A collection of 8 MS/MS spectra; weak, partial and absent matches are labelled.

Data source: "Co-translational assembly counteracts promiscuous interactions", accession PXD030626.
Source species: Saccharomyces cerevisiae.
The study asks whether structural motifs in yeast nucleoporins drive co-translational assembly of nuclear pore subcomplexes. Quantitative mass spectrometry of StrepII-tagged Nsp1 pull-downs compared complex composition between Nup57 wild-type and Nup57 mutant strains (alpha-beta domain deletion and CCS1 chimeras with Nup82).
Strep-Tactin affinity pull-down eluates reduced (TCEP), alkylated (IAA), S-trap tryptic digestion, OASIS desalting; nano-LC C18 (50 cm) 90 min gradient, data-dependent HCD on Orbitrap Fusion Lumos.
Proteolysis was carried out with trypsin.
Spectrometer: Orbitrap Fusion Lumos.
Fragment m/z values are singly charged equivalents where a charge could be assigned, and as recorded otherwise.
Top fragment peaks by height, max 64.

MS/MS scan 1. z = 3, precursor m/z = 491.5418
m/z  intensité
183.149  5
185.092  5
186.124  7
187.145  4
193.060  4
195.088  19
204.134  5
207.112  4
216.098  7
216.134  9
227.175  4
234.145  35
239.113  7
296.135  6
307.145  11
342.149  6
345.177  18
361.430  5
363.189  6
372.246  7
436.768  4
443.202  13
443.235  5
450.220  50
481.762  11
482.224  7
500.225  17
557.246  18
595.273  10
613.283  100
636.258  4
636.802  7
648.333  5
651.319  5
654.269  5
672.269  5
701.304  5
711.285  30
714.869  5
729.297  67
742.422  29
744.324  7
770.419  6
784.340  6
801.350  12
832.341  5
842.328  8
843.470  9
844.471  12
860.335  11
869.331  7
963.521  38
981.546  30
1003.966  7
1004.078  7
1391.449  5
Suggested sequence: HGTFGGDGMYSESK
Certainty: near certain, 99%
Formula: C62H89N17O23S; Monoisotopic mass: 1471.6038 Da; Bonds covered: 11 of 13; Source protein: Fatty acid synthase subunit alpha (FAS2, P19097); Location: 830-843
Explained peaks:
234.145 → y_2
363.189 → y_3
450.220 → y_4
613.283 → y_5
307.145 → y_5++
744.324 → y_6
801.350 → y_7
195.088 → b_2
296.135 → b_3
443.202 → b_4
500.225 → b_5
557.246 → b_6
672.269 → b_7
729.297 → b_8
860.335 → b_9
216.134 → y_2-H2O
345.177 → y_3-H2O
595.273 → y_5-H2O
654.269 → b_7-H2O
711.285 → b_8-H2O
842.328 → b_9-H2O
701.304 → a_8
832.341 → a_9

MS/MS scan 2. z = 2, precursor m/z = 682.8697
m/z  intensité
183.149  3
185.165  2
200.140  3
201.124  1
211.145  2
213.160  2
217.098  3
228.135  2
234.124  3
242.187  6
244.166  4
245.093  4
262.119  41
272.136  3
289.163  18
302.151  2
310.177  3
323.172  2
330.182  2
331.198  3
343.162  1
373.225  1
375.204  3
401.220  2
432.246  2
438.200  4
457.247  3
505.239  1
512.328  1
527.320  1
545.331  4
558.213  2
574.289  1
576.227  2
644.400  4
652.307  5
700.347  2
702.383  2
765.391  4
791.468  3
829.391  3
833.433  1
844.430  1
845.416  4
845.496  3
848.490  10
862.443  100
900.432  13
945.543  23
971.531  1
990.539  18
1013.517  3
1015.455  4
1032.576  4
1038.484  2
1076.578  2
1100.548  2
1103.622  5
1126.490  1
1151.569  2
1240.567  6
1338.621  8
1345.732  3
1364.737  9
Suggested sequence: FNIKPIFTDNR
Certainty: near certain, 99%
Formula: C63H97N17O17; Monoisotopic mass: 1363.7248 Da; Bonds covered: 7 of 10; Source protein: Acetyl-CoA carboxylase (ACC1, Q00955); Location: 1308-1318
Explained peaks:
289.163 → y_2
505.239 → y_4
652.307 → y_5
765.391 → y_6
862.443 → y_7
990.539 → y_8
1103.622 → y_9
262.119 → b_2
375.204 → b_3
1076.578 → b_9
272.136 → y_2-NH3
844.430 → y_7-H2O
845.416 → y_7-NH3
245.093 → b_2-NH3
234.124 → a_2
1364.737 → prec
183.149 → internal PI-CO
200.140 → internal NI-CO
211.145 → internal PI
228.135 → internal NI
242.187 → internal IK
574.289 → internal PIFTD

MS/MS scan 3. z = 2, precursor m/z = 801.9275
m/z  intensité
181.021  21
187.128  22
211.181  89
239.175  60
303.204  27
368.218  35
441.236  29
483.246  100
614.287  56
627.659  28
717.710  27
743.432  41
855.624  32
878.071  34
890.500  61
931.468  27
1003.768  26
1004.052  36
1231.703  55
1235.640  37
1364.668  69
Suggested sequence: (+26.02)-VLEDMVFPTEIVGK
Certainty: very likely, 90%
Monoisotopic mass: 1601.8375 Da; Bonds covered: 7 of 13; Source protein: Small ribosomal subunit protein eS7B (RPS7B, P48164); Location: 125-138
Explained peaks:
303.204 → y_3
743.432 → y_7
890.500 → y_8
1235.640 → y_11
1364.668 → y_12
239.175 → b_2
368.218 → b_3
483.246 → b_4
614.287 → b_5
211.181 → a_2
441.236 → internal PTEI

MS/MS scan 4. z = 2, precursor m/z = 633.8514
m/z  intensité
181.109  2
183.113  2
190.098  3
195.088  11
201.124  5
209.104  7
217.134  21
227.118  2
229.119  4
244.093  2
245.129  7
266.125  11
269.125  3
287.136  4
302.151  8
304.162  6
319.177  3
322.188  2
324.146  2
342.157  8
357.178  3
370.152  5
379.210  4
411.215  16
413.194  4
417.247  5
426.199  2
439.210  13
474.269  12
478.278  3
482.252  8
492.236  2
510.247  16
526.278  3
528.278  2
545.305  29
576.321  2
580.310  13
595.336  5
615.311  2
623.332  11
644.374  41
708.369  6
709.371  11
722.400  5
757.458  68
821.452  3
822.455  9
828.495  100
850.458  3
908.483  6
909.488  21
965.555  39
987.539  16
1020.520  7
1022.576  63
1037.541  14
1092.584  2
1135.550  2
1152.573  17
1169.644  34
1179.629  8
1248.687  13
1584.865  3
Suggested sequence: PFGHALVAGIER
Certainty: near certain, 99%
Formula: C58H91N17O15; Monoisotopic mass: 1265.6881 Da; Bonds covered: 11 of 11
Explained peaks:
304.162 → y_2
417.247 → y_3
474.269 → y_4
545.305 → y_5
644.374 → y_6
757.458 → y_7
828.495 → y_8
965.555 → y_9
1022.576 → y_10
1169.644 → y_11
245.129 → b_2
302.151 → b_3
439.210 → b_4
510.247 → b_5
623.332 → b_6
722.400 → b_7
850.458 → b_9
1092.584 → b_11
287.136 → y_2-NH3
528.278 → y_5-NH3
576.321 → y_11-H2O++
227.118 → b_2-H2O
492.236 → b_5-H2O
217.134 → a_2
411.215 → a_4
482.252 → a_5
595.336 → a_6
181.109 → internal HA-CO
195.088 → internal GH
209.104 → internal HA
266.125 → internal GHA
322.188 → internal HAL
342.157 → internal FGH
379.210 → internal GHAL
413.194 → internal FGHA

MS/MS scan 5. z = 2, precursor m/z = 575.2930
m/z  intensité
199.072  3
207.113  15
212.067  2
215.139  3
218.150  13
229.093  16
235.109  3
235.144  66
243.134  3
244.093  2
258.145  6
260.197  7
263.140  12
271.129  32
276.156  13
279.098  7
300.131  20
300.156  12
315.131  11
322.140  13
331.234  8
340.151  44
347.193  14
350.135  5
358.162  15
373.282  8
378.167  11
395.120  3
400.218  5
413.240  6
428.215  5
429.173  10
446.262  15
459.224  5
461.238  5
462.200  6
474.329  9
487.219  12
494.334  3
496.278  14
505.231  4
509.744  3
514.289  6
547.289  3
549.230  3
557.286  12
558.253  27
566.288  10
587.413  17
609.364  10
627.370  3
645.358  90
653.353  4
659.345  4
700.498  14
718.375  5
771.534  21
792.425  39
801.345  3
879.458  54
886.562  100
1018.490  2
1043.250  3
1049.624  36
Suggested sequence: (+27.99)-LESFAQDLAK
Certainty: likely, 80%
Explained peaks:
218.150 → y_2
331.234 → y_3
446.262 → y_4
645.358 → y_6
792.425 → y_7
879.458 → y_8
271.129 → b_2
358.162 → b_3
505.231 → b_4
340.151 → b_3-H2O
487.219 → b_4-H2O
558.253 → b_5-H2O
801.345 → b_7-H2O
243.134 → a_2
566.288 → prec-H2O++
207.113 → internal SF-CO
235.109 → internal SF
244.093 → internal QD
300.156 → internal DLA
315.131 → internal AQD
428.215 → internal AQDL
462.200 → internal FAQD

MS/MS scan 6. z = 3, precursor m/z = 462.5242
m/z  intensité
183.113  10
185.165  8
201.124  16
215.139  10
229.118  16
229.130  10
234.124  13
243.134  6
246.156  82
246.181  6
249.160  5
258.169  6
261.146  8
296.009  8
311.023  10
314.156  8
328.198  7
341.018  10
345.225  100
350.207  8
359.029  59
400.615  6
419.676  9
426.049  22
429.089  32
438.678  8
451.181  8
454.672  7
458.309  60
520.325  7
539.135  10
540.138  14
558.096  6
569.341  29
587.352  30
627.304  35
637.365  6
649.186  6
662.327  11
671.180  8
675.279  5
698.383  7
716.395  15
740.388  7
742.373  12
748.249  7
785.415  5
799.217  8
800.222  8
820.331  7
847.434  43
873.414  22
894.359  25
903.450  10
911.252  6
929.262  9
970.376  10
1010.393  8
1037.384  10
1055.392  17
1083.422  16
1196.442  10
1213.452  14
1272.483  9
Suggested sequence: LDEQMEELVAR with an iron(III) ion in place of three protons (+52.911 Da); the site is not settled
Certainty: very likely, 90%
Source protein: Acetyl-CoA carboxylase (ACC1, Q00955); Location: 858-868
Explained peaks:
246.156 → y_2
345.225 → y_3
458.309 → y_4
587.352 → y_5
716.395 → y_6
847.434 → y_7
1272.483 → y_10
229.118 → b_2
539.135 → b_4
799.217 → b_6
229.130 → y_2-NH3
328.198 → y_3-NH3
569.341 → y_5-H2O
698.383 → y_6-H2O
201.124 → a_2
215.139 → internal EL-CO
243.134 → internal EL
311.023 → internal E(+52.91)Q
426.049 → internal DE(+52.91)Q

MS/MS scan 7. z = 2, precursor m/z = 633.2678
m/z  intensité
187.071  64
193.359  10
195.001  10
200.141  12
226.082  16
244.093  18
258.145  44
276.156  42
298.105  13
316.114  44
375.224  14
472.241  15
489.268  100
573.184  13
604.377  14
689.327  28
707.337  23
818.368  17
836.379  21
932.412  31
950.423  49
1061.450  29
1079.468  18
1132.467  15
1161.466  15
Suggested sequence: DAENEW(+31.99)NVEK
Certainty: very likely, 90%
Formula: C52H76N14O23; Monoisotopic mass: 1264.5208 Da; Bonds covered: 7 of 9; Source protein: DNA-directed RNA polymerases I and III subunit RPAC1 (RPC40, P07703); Location: 26-35
Explained peaks:
276.156 → y_2
375.224 → y_3
489.268 → y_4
707.337 → y_5
836.379 → y_6
950.423 → y_7
1079.468 → y_8
187.071 → b_2
316.114 → b_3
258.145 → y_2-H2O
472.241 → y_4-NH3
689.327 → y_5-H2O
818.368 → y_6-H2O
932.412 → y_7-H2O
1061.450 → y_8-H2O
298.105 → b_3-H2O
226.082 → internal EN-H2O
244.093 → internal EN

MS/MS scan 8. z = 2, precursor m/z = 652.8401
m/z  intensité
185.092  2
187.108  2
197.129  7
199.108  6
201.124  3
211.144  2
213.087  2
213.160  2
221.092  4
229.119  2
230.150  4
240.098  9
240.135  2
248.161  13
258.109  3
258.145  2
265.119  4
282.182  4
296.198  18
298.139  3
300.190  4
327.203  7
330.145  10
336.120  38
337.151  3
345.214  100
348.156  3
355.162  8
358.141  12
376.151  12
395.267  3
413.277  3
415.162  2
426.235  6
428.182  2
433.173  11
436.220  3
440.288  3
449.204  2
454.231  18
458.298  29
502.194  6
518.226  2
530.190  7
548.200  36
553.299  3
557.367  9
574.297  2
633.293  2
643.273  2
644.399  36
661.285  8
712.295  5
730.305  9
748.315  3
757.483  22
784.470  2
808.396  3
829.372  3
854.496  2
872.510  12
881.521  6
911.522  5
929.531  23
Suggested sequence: (-18.01)-ETYGDLSVLPTK
Certainty: likely, 75%
Explained peaks:
248.161 → y_2
345.214 → y_3
458.298 → y_4
557.367 → y_5
644.399 → y_6
757.483 → y_7
872.510 → y_8
929.531 → y_9
213.087 → b_2
376.151 → b_3
433.173 → b_4
548.200 → b_5
661.285 → b_6
748.315 → b_7
230.150 → y_2-H2O
327.203 → y_3-H2O
440.288 → y_4-H2O
854.496 → y_8-H2O
911.522 → y_9-H2O
358.141 → b_3-H2O
415.162 → b_4-H2O
530.190 → b_5-H2O
643.273 → b_6-H2O
730.305 → b_7-H2O
829.372 → b_8-H2O
185.092 → a_2
348.156 → a_3
633.293 → a_6
187.108 → internal SV
199.108 → internal PT
201.124 → internal LS
211.144 → internal LP
213.160 → internal VL
221.092 → internal YG
229.119 → internal DL
265.119 → internal TY
282.182 → internal LSV-H2O
300.190 → internal LSV
336.120 → internal YGD
413.277 → internal LSVL
449.204 → internal YGDL